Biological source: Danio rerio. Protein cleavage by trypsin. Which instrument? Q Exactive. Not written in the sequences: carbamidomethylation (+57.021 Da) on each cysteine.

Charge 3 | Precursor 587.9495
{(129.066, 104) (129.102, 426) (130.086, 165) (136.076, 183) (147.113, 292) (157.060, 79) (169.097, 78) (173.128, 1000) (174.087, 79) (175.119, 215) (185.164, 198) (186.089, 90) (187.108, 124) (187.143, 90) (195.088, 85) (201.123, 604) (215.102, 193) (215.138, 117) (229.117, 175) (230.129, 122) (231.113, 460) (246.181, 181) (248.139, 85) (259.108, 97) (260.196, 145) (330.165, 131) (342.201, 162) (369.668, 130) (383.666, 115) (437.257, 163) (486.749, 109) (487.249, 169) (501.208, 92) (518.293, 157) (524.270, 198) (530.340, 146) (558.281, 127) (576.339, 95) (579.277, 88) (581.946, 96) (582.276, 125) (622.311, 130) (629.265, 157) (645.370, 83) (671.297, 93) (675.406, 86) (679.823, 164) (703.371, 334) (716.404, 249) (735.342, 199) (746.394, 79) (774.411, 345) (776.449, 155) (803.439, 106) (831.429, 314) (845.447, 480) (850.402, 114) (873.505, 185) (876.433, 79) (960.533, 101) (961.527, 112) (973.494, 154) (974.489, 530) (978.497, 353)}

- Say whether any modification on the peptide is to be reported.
  No, none to report.

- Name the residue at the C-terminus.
  K, that is, lysine.

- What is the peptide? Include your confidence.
  QFQDAGHFDADNIRK
Probability: 99%

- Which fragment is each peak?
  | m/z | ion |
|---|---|
| 129.102 | y1-H2O |
| 130.086 | y1-NH3 |
| 147.113 | y1 |
| 248.139 | a2 |
| 259.108 | b2-NH3 |
| 383.666 | b7-H2O²⁺ |
| 501.208 | b4-H2O |
| 530.340 | y4 |
| 558.281 | y9²⁺ |
| 581.946 | prec-H2O³⁺ |
| 582.276 | prec-NH3³⁺ |
| 622.311 | y11²⁺ |
| 629.265 | b6-H2O |
| 645.370 | y5 |
| 679.823 | y12²⁺ |
| 716.404 | y6 |
| 735.342 | y13-NH3²⁺ |
| 831.429 | y7 |
| 978.497 | y8 |
Likely co-fragmented peptide: SLEAANATLER (2+), giving y1 175.119, b2 201.123, b3 330.165, y4 518.293, y6 703.371, y7 774.411, y8 845.447, y9 974.489